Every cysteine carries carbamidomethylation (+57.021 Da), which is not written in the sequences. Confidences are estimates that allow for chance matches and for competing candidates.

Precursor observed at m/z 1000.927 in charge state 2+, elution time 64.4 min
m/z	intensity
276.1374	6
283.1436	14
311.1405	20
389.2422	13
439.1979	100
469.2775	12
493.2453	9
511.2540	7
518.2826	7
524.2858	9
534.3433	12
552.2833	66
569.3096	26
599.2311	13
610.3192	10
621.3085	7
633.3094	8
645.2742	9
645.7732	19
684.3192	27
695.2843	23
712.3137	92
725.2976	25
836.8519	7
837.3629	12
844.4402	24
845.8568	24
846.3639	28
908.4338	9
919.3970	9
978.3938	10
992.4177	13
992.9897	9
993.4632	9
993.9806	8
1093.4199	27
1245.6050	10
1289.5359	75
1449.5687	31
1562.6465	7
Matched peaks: 389.2422 y(3) +LEK | 518.2826 y(4) +E | 633.3094 y(5) +D | 978.3938 y(8) +DDD | 1093.4199 y(9) +D | 1289.5359 y(11) +PV | 645.2742 y(11)^2+ | 1449.5687 y(12) +C | 725.2976 y(12)^2+ | 1562.6465 y(13) +L | 845.8568 y(14)^2+ +Q | 919.3970 y(15)^2+ +F | 311.1405 b(2) +YF | 439.1979 b(3) +Q | 552.2833 b(4) +L | 712.3137 b(5) +C | 908.4338 b(7) +PV | 836.8519 y(14)-H2O^2+ | 695.2843 b(5)-NH3 | 283.1436 a(2) | 524.2858 a(4) | 684.3192 a(5) | 992.4177 precursor-NH3^2+ | 276.1374 internal FQ | 846.3639 y(14)^2+ iso1
Top candidate: YFQLCPVDDDDDELEK
Match probability: 0.99
Other possibilities: none close
PTMs: only the fixed ones | Elemental formula: C86H125N19O34S | Explained intensity: 78% | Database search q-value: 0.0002 | Cleavage: one end was not made by the enzyme | Residues whose order the peaks leave open: P6-V7, L14-K16

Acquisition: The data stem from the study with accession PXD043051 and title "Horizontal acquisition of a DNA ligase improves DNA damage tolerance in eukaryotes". Origin (species): Adineta vaga. Recorded for this sample: material: whole animal soluble protein extract. The peptides come from proteins digested with trypsin. Instrument = timsTOF Pro.